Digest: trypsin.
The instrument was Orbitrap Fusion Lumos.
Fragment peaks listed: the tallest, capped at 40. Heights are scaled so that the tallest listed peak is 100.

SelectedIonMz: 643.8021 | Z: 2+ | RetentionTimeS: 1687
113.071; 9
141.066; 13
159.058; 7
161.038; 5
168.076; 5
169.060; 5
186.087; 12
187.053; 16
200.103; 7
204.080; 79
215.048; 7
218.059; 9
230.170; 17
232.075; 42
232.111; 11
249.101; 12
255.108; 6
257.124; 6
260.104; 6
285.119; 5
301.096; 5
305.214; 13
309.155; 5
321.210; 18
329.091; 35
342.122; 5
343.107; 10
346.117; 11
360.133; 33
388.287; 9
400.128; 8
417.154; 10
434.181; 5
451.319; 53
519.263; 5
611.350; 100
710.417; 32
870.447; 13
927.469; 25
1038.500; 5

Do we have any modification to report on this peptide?
Yes. To report: carbamidomethylation on C1, carbamidomethylation on C5, carbamidomethylation on C7 and a TMTpro tag on K8.

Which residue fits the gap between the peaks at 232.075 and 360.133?
Gap 128.058: glutamine (Q), residue mass 128.059.

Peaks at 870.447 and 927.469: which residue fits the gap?
The match is glycine (G): gap 57.022, residue mass 57.021.

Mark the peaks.
451.319	y1
611.350	y2
710.417	y3
870.447	y4
927.469	y5
232.075	b2
360.133	b3
417.154	b4
1038.500	y6-NH3
342.122	b3-H2O
343.107	b3-NH3
400.128	b4-NH3
204.080	a2
186.087	internal QG
200.103	internal AQ
218.059	internal GC[Carbamidomethyl]
232.111	internal C[Carbamidomethyl]V-CO
257.124	internal AQG
260.104	internal C[Carbamidomethyl]V
346.117	internal QGC[Carbamidomethyl]
305.214	intact tag

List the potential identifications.
C[Carbamidomethyl]AQGC[Carbamidomethyl]VC[Carbamidomethyl]K[TMTpro], 0.99

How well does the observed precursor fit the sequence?
The calculated m/z is 643.8024, so the error is -0.4 ppm.

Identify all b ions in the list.
b2, b3 and b4.

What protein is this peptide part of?
Metallothionein-1 (Mt1, P02802), residues 44 to 51.

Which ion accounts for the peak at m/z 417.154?
Assignment for m/z 417.154: b4, i.e. the first 4 residues (CAQG), charge 1+.